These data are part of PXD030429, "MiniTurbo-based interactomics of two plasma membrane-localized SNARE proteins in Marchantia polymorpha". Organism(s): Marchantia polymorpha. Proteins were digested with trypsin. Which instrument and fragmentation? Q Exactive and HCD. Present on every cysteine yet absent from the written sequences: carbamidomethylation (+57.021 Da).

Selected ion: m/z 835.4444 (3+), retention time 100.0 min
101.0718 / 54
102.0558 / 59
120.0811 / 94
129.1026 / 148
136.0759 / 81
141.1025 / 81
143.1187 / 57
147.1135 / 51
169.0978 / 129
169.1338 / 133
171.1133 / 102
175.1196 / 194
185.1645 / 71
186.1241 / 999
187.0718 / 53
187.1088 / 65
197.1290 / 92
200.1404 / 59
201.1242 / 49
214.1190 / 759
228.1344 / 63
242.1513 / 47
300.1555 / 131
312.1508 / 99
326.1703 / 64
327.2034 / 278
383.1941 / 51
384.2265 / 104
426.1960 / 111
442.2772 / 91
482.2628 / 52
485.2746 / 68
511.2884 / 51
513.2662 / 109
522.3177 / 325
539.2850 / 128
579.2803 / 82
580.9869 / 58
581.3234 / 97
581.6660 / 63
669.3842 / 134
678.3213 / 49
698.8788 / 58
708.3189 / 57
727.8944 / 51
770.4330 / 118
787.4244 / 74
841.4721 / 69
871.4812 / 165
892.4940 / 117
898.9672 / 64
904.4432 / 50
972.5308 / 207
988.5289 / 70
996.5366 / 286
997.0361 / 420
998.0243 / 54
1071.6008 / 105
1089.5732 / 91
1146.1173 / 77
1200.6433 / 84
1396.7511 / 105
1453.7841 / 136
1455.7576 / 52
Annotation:
102.0558 Imm-E
120.0811 Imm-F
143.1187 int LG-CO
169.1338 int PV-CO
171.1133 int LG
175.1196 y1
186.1241 a2
187.0718 int GE
197.1290 int PV
200.1404 int NL-CO
201.1242 int VT
214.1190 b2
228.1344 int NL
300.1555 int LGE
326.1703 int EPV
327.2034 b3
383.1941 int GEPV
384.2265 b4
485.2746 a5
513.2662 b5
522.3177 y4
539.2850 int PVDNL
669.3842 y5
698.8788 y12^2+
770.4330 y6
871.4812 y7
972.5308 y8
996.5366 y18^2+
997.0361 y18^2+ M+1
1071.6008 y9
1089.5732 y20^2+
1146.1173 y21^2+
1200.6433 y10
1396.7511 y12
1453.7841 y13
Leading candidate: NVLGEPVDNLGPVEVTTTFPIHR
P(correct): 99%
Alternatives: none in contention
Modified residues: none
Formula: C112H178N30O35
Backbone bonds with an ion: 14 of 22
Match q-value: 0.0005
Source protein: ATP synthase subunit beta, chloroplastic (atpB, P06284)
Position in protein: 110-132
Neutral mass: 2503.311 Da
Cleavage: one end was not made by the enzyme